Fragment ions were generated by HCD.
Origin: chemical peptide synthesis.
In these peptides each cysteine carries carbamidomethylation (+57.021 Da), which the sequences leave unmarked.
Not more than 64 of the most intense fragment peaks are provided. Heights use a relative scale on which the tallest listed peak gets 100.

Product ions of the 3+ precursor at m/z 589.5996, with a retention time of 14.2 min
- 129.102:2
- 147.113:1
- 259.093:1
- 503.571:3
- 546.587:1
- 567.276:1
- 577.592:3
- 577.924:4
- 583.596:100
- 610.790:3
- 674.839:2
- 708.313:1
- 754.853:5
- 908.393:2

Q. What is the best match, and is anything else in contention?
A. EECKSPKAECWSQK - very high, 99%

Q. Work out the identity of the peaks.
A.
ion	m/z
y1	147.113
y5	708.313
y7	908.393
y9^2	567.276
y10^2	610.790
y11^2	674.839
y12^2	754.853
y12^3	503.571
y13^3	546.587
b2	259.093
y1-H2O	129.102
parent-H2O^3	583.596